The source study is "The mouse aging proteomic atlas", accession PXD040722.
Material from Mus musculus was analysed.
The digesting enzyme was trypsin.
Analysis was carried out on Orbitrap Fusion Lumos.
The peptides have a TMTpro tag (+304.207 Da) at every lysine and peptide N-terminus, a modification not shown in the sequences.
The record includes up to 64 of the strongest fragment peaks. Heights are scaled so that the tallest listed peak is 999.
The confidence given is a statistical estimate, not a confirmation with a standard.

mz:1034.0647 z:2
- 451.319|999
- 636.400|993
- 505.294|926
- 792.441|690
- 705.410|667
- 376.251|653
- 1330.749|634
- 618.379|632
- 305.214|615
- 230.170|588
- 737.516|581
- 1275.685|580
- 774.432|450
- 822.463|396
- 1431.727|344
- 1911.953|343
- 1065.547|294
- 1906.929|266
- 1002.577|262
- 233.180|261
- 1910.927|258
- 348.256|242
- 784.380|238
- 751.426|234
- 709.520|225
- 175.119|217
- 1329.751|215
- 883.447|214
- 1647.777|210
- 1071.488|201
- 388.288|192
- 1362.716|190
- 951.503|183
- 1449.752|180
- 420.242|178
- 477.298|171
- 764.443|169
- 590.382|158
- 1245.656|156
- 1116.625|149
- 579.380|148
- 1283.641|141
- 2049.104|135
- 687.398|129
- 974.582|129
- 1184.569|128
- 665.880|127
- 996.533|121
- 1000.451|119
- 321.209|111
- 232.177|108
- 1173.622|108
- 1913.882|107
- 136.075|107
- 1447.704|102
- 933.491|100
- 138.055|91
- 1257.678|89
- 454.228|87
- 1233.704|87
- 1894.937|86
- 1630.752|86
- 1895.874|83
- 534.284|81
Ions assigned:
mz,ion
451.319,y1
579.380,y2
636.400,y3
751.426,y4
822.463,y5
951.503,y6
1065.547,y7
1275.685,y9
1362.716,y10
1449.752,y11
376.251,b1
505.294,b2
618.379,b3
705.410,b4
792.441,b5
1002.577,b7
1116.625,b8
1245.656,b9
1431.727,b11
933.491,y6-H2O
1257.678,y9-H2O
687.398,b4-H2O
774.432,b5-H2O
348.256,a1
477.298,a2
590.382,a3
764.443,a5
974.582,a7
454.228,int. PLNE
305.214,whole tag
Likeliest peptide: AELSSPLNEADGQK
Estimated confidence: confident
Runners-up: none
Mods: only the fixed ones | Theoretical neutral mass: 2066.1141 Da | Cleavages seen: 12 of 13 | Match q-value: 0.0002 | Protein: BBSome complex member BBS2 (Bbs2, Q9CWF6) | Location: 361-374 | Protein's organism: Mus musculus | Stretches of unproven order: P6-L7